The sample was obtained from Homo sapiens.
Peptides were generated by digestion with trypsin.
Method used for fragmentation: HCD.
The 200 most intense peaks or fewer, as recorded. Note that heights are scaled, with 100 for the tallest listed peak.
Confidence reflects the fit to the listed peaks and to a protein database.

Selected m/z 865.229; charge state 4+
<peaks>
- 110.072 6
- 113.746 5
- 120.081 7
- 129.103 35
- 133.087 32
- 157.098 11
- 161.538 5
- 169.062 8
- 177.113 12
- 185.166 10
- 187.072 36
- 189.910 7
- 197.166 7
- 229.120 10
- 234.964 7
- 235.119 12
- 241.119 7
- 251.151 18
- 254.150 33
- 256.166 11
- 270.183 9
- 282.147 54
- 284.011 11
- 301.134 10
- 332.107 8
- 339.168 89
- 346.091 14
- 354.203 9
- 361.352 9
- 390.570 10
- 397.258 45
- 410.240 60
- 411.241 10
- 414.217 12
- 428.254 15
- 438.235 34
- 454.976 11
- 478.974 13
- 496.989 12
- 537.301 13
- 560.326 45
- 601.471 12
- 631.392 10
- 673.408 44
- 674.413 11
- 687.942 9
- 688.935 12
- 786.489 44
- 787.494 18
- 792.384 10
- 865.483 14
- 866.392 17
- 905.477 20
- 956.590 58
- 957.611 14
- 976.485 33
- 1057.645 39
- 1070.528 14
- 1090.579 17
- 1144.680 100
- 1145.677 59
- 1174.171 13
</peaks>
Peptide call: EGIGVVLDSELPHLIGIDDDLLSTGIILYHLK (confidence 90%)
Elemental formula: C158H257N37O49 | Theoretical neutral mass: 3456.8756 Da | Bond coverage: 8 of 31 | Species: Homo sapiens | Residues whose order the peaks leave open: E1-G2, I3-L22, G25-I26, H30-K32
Identified fragments:
mz,ion
1144.680,y10
339.168,b4-H2O
1145.677,y10 isotope
956.590,y8
282.147,b3-H2O
397.258,y3
560.326,y4
673.408,y5
786.489,y6
1057.645,y9
187.072,b2
129.103,y1-H2O
438.235,b5-H2O
251.151,int(HL)
787.494,y6 isotope
346.091,int(DDD)
537.301,b6-H2O
235.119,int(PH)
414.217,int(LYH)
157.098,int(GV)
674.413,y5 isotope
256.166,int(GVV)
301.134,int(YH)
229.120,int(LD)
631.392,int(PHLIGI)
270.183,int(IGV)
169.062,b2-H2O
110.072,imm. H